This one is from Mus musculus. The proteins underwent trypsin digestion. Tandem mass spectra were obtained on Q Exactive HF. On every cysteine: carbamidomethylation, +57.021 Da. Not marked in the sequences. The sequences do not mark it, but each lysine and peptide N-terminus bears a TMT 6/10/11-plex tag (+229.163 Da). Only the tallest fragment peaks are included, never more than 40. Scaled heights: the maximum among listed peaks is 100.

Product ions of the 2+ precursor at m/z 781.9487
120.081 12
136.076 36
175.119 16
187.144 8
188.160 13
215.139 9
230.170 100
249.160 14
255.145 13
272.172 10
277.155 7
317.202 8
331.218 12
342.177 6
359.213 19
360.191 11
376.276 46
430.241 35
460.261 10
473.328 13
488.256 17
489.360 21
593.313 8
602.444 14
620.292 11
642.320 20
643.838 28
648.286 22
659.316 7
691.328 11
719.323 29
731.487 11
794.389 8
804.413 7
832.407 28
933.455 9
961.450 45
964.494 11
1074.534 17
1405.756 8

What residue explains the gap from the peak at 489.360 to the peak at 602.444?
Here the gap is 113.084, a match for leucine or isoleucine (L/I) with its residue mass of 113.084.

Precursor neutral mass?
1561.883 Da, calculated as (m/z − 1.00728) × 2.

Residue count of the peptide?
Peptide length = 9 residues.

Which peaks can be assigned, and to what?
mz,ion
230.170,tag ion
331.218,a1
359.213,b1
376.276,y1
460.261,a2
488.256,b2
489.360,y2
602.444,y3
620.292,a3
648.286,b3
691.328,a4
719.323,b4
731.487,y4
804.413,a5
832.407,b5
933.455,a6
961.450,b6
1074.534,b7

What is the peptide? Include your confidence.
  EECALEIIK - 0.99

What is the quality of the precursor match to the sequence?
Calculation gives m/z 781.9468, hence an error of +2.4 ppm.

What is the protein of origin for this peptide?
11-beta-hydroxysteroid dehydrogenase 1 (Hsd11b1, P50172), residues 239 to 247.

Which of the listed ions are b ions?
b1, b2, b3, b4, b5, b6 and b7.